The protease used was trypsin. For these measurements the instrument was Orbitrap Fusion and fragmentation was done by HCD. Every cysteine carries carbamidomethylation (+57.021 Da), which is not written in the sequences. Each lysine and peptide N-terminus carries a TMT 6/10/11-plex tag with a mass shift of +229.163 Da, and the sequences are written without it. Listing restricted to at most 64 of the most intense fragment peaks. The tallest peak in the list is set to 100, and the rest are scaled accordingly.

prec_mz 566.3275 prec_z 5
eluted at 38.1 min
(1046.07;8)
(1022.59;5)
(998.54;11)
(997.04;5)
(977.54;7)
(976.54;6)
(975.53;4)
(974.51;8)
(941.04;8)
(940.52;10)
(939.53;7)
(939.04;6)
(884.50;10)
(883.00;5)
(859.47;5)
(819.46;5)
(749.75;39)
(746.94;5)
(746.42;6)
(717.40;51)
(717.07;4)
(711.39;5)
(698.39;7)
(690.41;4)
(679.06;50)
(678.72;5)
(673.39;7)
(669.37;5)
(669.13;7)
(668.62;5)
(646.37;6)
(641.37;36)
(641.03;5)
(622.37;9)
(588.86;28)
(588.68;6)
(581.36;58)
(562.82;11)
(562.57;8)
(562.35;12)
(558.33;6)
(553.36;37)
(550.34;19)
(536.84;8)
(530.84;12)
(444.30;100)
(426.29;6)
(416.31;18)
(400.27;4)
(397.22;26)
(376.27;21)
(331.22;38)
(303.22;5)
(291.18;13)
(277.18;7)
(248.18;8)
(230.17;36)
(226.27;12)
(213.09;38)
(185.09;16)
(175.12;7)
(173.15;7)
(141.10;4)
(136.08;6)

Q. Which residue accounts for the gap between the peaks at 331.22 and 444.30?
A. The gap equals 113.08 and corresponds to leucine or isoleucine (L/I), which has a residue mass of 113.08.

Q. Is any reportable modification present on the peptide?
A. No, there is none to report.

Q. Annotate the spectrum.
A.
444.30,b2
581.36,b3
717.40,y12³⁺
679.06,y11³⁺
749.75,y13³⁺
331.22,b1
213.09,internal PD
553.36,a3
230.17,intact tag
641.37,y10³⁺
588.86,y5²⁺
397.22,b5²⁺
376.27,y1
550.34,y7³⁺
416.31,a2
185.09,internal PD-CO
291.18,b3²⁺
562.35,y2
622.37,y9³⁺
673.39,y3-NH3
588.68,y8³⁺
426.29,b2-H2O
646.37,y6²⁺
303.22,a1
819.46,y4
690.41,y3

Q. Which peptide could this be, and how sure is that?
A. TLHPDLGTDKDKEQWK (confidence 0.99)